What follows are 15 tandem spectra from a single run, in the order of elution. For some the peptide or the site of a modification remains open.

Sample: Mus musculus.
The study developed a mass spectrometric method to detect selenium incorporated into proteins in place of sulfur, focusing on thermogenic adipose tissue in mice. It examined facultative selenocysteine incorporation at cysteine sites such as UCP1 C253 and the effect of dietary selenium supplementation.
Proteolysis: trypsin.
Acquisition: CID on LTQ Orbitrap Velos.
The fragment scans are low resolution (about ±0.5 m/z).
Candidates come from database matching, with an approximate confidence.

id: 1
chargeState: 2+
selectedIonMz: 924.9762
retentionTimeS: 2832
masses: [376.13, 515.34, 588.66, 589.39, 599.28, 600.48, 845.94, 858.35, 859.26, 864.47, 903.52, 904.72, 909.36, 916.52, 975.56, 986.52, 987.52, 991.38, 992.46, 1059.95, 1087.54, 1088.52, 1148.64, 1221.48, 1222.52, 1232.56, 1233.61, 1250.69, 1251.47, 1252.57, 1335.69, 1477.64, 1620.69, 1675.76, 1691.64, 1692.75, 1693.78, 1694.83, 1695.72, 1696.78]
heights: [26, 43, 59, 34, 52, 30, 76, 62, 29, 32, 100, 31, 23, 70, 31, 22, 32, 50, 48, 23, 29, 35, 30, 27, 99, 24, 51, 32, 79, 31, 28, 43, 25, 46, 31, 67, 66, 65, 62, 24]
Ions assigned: 515.34 [b2] | 599.28 [y5] | 858.35 [b5] | 859.26 [b5 iso1] | 986.52 [b6] | 991.38 [y8] | 1087.54 [b7] | 1221.48 [y10] | 1232.56 [b8-H2O] | 1250.69 [b8]
Proposed peptide: [+229.1629]-GC[+125.0477]LTEQTYPEVVR
Est. probability: 99%
Intensity explained: 21%; Bonds covered: 6 of 12

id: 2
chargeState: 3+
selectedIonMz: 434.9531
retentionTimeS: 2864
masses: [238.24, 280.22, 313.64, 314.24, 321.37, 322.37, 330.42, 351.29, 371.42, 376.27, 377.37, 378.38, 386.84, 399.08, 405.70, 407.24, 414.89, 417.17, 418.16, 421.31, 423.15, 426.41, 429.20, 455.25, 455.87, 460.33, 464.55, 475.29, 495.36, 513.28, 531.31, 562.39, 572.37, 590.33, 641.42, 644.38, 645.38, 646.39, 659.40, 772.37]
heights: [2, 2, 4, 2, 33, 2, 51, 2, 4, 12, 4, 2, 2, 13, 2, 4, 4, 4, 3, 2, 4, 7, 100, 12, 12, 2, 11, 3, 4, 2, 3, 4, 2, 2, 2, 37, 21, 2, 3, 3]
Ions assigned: 313.64 [b4-H2O^2+] | 321.37 [y4-H2O^2+] | 330.42 [y4^2+] | 371.42 [b5^2+] | 376.27 [y1] | 377.37 [y1 iso1] | 386.84 [y5^2+] | 414.89 [b6^2+] | 429.20 [parent-H2O^3+] | 455.25 [b7-H2O^2+] | 464.55 [b7^2+] | 475.29 [y2] | 531.31 [b3] | 562.39 [y3] | 641.42 [y4-H2O] | 644.38 [b4] | 659.40 [y4] | 772.37 [y5]
Proposed peptide: [+229.1629]-SITLPSVK[+229.1629]
Est. probability: 99%
Intensity explained: 75%; Bonds covered: 5 of 7

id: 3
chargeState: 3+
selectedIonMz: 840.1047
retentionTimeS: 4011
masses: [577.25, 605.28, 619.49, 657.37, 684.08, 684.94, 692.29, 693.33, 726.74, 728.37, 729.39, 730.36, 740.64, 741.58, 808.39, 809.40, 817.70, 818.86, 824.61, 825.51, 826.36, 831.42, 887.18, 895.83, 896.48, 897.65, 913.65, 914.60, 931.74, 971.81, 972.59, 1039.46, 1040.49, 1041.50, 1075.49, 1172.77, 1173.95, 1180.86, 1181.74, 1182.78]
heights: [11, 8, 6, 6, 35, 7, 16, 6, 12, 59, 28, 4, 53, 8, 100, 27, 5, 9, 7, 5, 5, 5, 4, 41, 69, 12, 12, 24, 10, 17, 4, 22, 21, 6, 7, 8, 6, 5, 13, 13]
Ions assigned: 577.25 [b3] | 619.49 [b7^2+] | 657.37 [y5] | 684.08 [b8^2+] | 692.29 [b4] | 693.33 [b4 iso1] | 728.37 [y6] | 729.39 [y6 iso1] | 740.64 [b9^2+] | 826.36 [y7-NH3] | 895.83 [b12^2+] | 931.74 [b13^2+] | 971.81 [y15^2+] | 1039.46 [y9] | 1172.77 [b17^2+]
Proposed peptide: [+229.1629]-TMDDMGK[+229.1629]EIPVDAPWQAR
Est. probability: 90%
Intensity explained: 45%; Bonds covered: 8 of 17

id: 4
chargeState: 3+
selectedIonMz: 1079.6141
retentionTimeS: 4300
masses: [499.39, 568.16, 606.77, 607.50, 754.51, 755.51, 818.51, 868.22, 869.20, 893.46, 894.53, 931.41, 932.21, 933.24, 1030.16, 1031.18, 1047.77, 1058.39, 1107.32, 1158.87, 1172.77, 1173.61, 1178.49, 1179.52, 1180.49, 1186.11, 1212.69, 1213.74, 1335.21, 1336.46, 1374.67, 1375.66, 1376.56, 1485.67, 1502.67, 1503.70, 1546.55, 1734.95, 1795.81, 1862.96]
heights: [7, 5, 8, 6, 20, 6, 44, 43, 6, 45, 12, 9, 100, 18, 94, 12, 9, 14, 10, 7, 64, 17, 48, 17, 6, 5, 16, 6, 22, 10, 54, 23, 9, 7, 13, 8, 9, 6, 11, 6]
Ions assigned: 568.16 [y5] | 606.77 [b9^2+] | 754.51 [b12^2+] | 818.51 [b14^2+] | 868.22 [b15^2+] | 893.46 [y8] | 894.53 [y8 iso1] | 932.21 [b16^2+] | 1030.16 [b18^2+] | 1107.32 [b20^2+] | 1172.77 [b21^2+] | 1178.49 [y11] | 1179.52 [y11 iso1] | 1212.69 [b9] | 1213.74 [b9 iso1] | 1335.21 [b24^2+] | 1374.67 [y13] | 1375.66 [y13 iso1] | 1485.67 [y14-NH3] | 1502.67 [y14] | 1503.70 [y14 iso1] | 1734.95 [b15] | 1862.96 [b16]
Proposed peptide: [+229.1629]-K[+229.1629]AVQGGAAAPVVGAVQPVPGMPPMPQAPR
Est. probability: 90%
Intensity explained: 81%; Bonds covered: 9 of 28

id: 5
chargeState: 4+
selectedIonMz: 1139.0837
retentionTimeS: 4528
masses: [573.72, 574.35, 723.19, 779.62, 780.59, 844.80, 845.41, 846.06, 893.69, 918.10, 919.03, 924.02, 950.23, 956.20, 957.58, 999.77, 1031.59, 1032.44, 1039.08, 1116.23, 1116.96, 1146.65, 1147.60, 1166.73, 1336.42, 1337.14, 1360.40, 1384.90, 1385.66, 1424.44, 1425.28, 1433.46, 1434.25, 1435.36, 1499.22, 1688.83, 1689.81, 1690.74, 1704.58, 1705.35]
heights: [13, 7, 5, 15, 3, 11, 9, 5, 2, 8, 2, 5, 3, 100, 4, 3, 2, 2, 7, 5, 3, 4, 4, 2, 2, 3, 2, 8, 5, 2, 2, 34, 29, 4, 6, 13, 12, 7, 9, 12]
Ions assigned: 573.72 [b6^2+] | 779.62 [b10^2+] | 844.80 [b11^2+] | 893.69 [b12^2+] | 918.10 [y16^2+] | 956.20 [y26^3+] | 999.77 [y27^3+] | 1031.59 [b5] | 1116.23 [y20^2+] | 1146.65 [b6] | 1147.60 [b6 iso1] | 1166.73 [y21^2+] | 1336.42 [y24^2+] | 1360.40 [b21^2+] | 1384.90 [y25^2+] | 1433.46 [y26^2+] | 1688.83 [b11] | 1689.81 [b11 iso1] | 1704.58 [y31^2+]
Proposed peptide: [+229.1629]-DK[+229.1629]ESLDPSNLMPPPNQTPSPDQPFTLSTSREESSIPR
Est. probability: 90%
Intensity explained: 67%; Bonds covered: 9 of 36

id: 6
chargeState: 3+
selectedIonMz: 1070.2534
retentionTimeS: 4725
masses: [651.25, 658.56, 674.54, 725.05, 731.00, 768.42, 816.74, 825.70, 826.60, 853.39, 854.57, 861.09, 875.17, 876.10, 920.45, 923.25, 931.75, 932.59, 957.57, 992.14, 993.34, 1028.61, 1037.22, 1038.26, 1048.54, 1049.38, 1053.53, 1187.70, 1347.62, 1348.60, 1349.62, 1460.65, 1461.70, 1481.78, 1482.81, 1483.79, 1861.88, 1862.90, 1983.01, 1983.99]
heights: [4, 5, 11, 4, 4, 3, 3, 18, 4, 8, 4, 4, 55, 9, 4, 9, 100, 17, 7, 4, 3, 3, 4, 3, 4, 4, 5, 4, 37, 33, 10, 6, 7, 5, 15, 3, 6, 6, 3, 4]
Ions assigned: 651.25 [y3] | 674.54 [y10^2+] | 725.05 [b9^2+] | 731.00 [y11^2+] | 768.42 [b10^2+] | 825.70 [b11^2+] | 853.39 [y5] | 854.57 [y5 iso1] | 875.17 [b12^2+] | 923.25 [b13-NH3^2+] | 931.75 [b13^2+] | 1037.22 [b15^2+] | 1048.54 [y7-NH3] | 1347.62 [y10] | 1348.60 [y10 iso1] | 1460.65 [y11] | 1461.70 [y11 iso1] | 1861.88 [b13] | 1862.90 [b13 iso1]
Proposed peptide: [+229.1629]-K[+229.1629]QTAGNYNLSNVLPNAPDMAQFK[+229.1629]
Est. probability: 90%
Intensity explained: 73%; Bonds covered: 8 of 22

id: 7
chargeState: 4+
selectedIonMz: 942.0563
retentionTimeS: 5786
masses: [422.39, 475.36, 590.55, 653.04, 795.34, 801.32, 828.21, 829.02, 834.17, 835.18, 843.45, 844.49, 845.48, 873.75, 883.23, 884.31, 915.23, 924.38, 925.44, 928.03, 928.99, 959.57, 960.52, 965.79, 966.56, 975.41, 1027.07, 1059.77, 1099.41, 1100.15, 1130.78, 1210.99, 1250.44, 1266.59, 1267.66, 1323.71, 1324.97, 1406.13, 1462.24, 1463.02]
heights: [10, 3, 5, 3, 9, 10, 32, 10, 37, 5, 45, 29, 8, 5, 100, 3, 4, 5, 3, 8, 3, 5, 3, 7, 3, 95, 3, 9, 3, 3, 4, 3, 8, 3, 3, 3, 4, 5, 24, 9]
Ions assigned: 422.39 [y6^2+] | 475.36 [y2] | 590.55 [y3] | 834.17 [b17^3+] | 843.45 [y6] | 844.49 [y6 iso1] | 883.23 [b18^3+] | 1059.77 [b23^3+] | 1250.44 [b17^2+] | 1266.59 [y9] | 1323.71 [b18^2+] | 1462.24 [b20^2+]
Proposed peptide: [+229.1629]-K[+229.1629]VPSSLQTK[+229.1629]PSDLETTVFYIPGVDVK[+229.1629]
Est. probability: 90%
Intensity explained: 52%; Bonds covered: 5 of 25

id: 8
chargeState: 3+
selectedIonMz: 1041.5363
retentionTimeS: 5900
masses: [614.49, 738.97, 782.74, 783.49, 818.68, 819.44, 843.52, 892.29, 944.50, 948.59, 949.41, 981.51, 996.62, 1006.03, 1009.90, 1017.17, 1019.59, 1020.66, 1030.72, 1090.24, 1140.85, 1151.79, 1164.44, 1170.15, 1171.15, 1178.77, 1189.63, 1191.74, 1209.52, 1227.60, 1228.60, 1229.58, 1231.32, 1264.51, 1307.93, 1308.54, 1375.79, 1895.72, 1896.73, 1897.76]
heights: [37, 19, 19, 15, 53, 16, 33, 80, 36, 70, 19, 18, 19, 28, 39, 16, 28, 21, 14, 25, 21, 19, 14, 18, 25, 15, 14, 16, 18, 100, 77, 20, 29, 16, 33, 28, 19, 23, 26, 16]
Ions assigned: 614.49 [y9^2+] | 782.74 [b11^2+] | 818.68 [b12^2+] | 843.52 [y5] | 892.29 [b13^2+] | 944.50 [y6] | 948.59 [b14^2+ or b6] | 1090.24 [b17^2+] | 1140.85 [b18^2+] | 1178.77 [b8] | 1209.52 [y9-H2O] | 1227.60 [y9] | 1228.60 [y9 iso1] | 1308.54 [a10] | 1895.72 [b14] | 1896.73 [b14 iso1]
Proposed peptide: [+229.1629]-QLENAYTESAC[+125.0477]AFLPGETPQIEK[+229.1629]
Est. probability: 60%
Runners-up: something unlisted (confidence 40%)

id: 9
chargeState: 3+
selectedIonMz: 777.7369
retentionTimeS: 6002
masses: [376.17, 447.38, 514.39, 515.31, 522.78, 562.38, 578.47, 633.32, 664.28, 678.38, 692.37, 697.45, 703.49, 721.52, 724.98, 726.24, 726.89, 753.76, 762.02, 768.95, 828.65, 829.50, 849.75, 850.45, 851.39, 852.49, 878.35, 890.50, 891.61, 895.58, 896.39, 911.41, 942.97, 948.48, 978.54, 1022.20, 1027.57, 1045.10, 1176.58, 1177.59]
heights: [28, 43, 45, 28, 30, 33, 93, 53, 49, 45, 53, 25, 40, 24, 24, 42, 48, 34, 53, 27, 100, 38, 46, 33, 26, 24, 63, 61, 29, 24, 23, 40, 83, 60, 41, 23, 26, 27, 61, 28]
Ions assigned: 376.17 [y1] | 447.38 [y2] | 514.39 [b7^2+] | 562.38 [y3] | 578.47 [b8^2+] | 633.32 [y4] | 664.28 [b4] | 692.37 [b9^2+] | 721.52 [y9^2+] | 768.95 [y10-H2O^2+] | 849.75 [b11^2+] | 890.50 [b6] | 891.61 [b6 iso1] | 942.97 [b13^2+] | 948.48 [y6] | 978.54 [b14^2+] | 1027.57 [b7] | 1176.58 [y7] | 1177.59 [y7 iso1]
Proposed peptide: [+229.1629]-SFAELLHQC[+125.0477]WEADAK[+229.1629]
Est. probability: 99%
Intensity explained: 53%; Bonds covered: 9 of 14

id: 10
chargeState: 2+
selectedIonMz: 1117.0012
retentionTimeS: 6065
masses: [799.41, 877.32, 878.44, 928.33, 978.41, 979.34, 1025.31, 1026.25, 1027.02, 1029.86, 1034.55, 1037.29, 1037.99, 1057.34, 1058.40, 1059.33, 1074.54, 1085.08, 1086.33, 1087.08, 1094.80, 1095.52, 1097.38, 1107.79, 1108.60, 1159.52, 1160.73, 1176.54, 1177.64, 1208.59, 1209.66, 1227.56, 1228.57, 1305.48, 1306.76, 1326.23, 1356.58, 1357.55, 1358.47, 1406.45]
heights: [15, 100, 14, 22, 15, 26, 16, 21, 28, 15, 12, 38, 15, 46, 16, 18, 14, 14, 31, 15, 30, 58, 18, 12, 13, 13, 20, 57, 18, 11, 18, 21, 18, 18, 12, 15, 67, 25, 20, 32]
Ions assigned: 799.41 [b3] | 877.32 [y6] | 878.44 [y6 iso1] | 928.33 [b4] | 1057.34 [b5] | 1058.40 [b5 iso1] | 1107.79 [parent-H2O^2+] | 1176.54 [y9] | 1177.64 [y9 iso1] | 1227.56 [b7] | 1228.57 [b7 iso1] | 1305.48 [y10] | 1356.58 [b8] | 1357.55 [b8 iso1]
Proposed peptide: [+229.1629]-C[+125.0477]C[+125.0477]LEEGLEPTC[+125.0477]FER
Est. probability: 90%
Intensity explained: 45%; Bonds covered: 5 of 13

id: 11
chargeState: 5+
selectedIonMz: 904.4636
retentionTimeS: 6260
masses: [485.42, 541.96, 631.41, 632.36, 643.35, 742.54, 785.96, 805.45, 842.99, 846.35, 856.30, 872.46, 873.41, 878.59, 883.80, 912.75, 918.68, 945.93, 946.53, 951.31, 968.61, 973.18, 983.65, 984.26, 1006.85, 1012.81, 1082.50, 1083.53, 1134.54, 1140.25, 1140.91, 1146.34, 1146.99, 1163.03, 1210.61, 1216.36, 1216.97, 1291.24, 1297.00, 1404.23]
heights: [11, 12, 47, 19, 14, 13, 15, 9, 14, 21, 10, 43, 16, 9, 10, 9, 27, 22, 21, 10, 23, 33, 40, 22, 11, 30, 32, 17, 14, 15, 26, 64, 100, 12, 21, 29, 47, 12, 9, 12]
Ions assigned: 485.42 [b7^2+] | 541.96 [b8^2+] | 631.41 [y4] | 632.36 [y4 iso1] | 643.35 [b4] | 742.54 [y11^2+] | 785.96 [y12^2+] | 805.45 [y6] | 872.46 [b6] | 873.41 [b6 iso1] | 918.68 [b13^2+] | 1082.50 [b8] | 1083.53 [b8 iso1] | 1134.54 [y8] | 1140.25 [y19-H2O^2+ or y28-H2O^3+] | 1146.34 [y28^3+] | 1216.36 [y30^3+]
Proposed peptide: [+229.1629]-NEGITQPLPDSPK[+229.1629]PMGTDQAIDALSSDFTC[+125.0477]SSPTGK[+229.1629]
Est. probability: 90%
Intensity explained: 43%; Bonds covered: 10 of 35

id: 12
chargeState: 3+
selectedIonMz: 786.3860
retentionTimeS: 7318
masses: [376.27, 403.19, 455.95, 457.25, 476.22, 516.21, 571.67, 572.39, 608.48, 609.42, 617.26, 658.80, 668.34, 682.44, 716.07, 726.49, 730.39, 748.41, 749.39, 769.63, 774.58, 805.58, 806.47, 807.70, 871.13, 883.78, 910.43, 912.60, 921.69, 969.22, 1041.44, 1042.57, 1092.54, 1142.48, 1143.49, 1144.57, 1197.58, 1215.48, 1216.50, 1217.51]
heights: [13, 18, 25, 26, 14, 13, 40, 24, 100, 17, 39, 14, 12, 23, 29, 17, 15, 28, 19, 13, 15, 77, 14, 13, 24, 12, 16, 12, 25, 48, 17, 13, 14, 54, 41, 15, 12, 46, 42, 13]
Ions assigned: 403.19 [y2] | 457.25 [b2] | 516.21 [y3] | 608.48 [y9^2+] | 617.26 [y4] | 658.80 [y10^2+] | 682.44 [b4] | 730.39 [y5-H2O] | 748.41 [y5] | 805.58 [b11^2+] | 871.13 [b12^2+] | 910.43 [b5] | 912.60 [b13-H2O^2+] | 921.69 [b13^2+] | 969.22 [b14-H2O^2+] | 1041.44 [b6] | 1042.57 [b6 iso1] | 1142.48 [b7] | 1143.49 [b7 iso1] | 1197.58 [y9-H2O] | 1215.48 [y9] | 1216.50 [y9 iso1]
Proposed peptide: [+229.1629]-NIPQC[+125.0477]MTPEQLMTLC[+125.0477]R
Est. probability: 99%
Intensity explained: 69%; Bonds covered: 9 of 15

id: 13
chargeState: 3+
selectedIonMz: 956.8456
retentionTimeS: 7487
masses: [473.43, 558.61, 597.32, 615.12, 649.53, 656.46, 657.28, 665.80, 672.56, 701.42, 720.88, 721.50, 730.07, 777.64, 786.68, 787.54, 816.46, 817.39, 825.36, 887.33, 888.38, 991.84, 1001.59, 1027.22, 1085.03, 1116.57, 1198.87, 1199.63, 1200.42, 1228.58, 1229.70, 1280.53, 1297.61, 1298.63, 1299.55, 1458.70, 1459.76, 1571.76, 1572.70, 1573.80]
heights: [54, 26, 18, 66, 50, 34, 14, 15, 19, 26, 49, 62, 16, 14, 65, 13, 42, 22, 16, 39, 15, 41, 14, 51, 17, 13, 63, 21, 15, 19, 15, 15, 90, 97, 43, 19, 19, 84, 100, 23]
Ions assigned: 473.43 [y2] | 649.53 [y9^2+] | 656.46 [b10-H2O^2+] | 665.80 [b10^2+] | 672.56 [b4] | 701.42 [y3] | 720.88 [b11-H2O^2+] | 730.07 [b11^2+] | 777.64 [b12-H2O^2+] | 786.68 [b12^2+] | 816.46 [y4] | 817.39 [y4 iso1] | 887.33 [y5] | 888.38 [y5 iso1] | 991.84 [b16^2+] | 1027.22 [b17^2+] | 1085.03 [b18^2+] | 1198.87 [b19^2+] | 1228.58 [b9] | 1229.70 [b9 iso1] | 1280.53 [y9-NH3] | 1297.61 [y9] | 1458.70 [b11] | 1459.76 [b11 iso1] | 1571.76 [b12] | 1572.70 [b12 iso1]
Proposed peptide: [+229.1629]-TLDLSNNQLTEIPAELADC[+125.0477]PK[+229.1629]
Est. probability: 90%
Intensity explained: 69%; Bonds covered: 9 of 20

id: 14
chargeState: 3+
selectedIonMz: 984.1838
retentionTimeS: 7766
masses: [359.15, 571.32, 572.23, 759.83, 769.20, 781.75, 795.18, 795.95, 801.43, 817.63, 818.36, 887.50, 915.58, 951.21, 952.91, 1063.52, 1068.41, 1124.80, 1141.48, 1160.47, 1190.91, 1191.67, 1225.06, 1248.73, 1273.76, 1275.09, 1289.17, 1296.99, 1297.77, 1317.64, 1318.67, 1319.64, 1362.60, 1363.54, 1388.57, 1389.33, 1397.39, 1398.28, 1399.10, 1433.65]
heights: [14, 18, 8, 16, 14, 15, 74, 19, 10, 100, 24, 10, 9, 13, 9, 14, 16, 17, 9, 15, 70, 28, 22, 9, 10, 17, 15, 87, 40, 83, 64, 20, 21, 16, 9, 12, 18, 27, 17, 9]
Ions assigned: 359.15 [b1] | 571.32 [b3] | 572.23 [b3 iso1] | 759.83 [b11^2+] | 795.18 [y14^2+] | 801.43 [b5] | 817.63 [b12^2+] | 887.50 [y8] | 915.58 [b14^2+] | 951.21 [b15^2+] | 1063.52 [b7] | 1068.41 [b17^2+] | 1124.80 [b18^2+] | 1141.48 [y20^2+] | 1160.47 [b19^2+] | 1190.91 [y21^2+] | 1225.06 [b20^2+] | 1296.99 [y23^2+] | 1317.64 [y12] | 1318.67 [y12 iso1] | 1362.60 [b10] | 1363.54 [b10 iso1] | 1388.57 [b23^2+]
Proposed peptide: [+229.1629]-EPDVMVYALDRDPVAYAIAEQLSR
Est. probability: 99%
Intensity explained: 70%; Bonds covered: 16 of 23

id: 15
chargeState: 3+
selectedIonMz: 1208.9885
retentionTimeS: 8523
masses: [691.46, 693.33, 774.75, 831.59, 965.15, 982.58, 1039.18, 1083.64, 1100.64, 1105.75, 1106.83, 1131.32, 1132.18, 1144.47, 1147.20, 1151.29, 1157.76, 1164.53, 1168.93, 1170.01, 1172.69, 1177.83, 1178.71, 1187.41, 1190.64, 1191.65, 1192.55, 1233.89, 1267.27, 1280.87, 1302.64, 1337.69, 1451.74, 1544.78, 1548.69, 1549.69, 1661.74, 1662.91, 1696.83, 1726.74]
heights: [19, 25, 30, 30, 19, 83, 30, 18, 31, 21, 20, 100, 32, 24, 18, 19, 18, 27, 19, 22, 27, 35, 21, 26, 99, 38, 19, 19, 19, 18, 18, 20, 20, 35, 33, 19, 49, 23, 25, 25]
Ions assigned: 691.46 [b4] | 774.75 [b11^2+] | 831.59 [b12^2+] | 965.15 [b15^2+] | 982.58 [y16^2+] | 1039.18 [y17^2+] | 1083.64 [b8-NH3] | 1100.64 [b8] | 1144.47 [b19^2+] | 1172.69 [y8-H2O] | 1190.64 [y8] | 1191.65 [y8 iso1] | 1337.69 [y9] | 1451.74 [y10] | 1548.69 [b11] | 1549.69 [b11 iso1] | 1661.74 [b12] | 1662.91 [b12 iso1] | 1696.83 [y13]
Proposed peptide: [+229.1629]-HPNIPNVVFWDLPGIGSTNFPPNTYLEK[+229.1629]
Est. probability: 90%
Intensity explained: 53%; Bonds covered: 8 of 27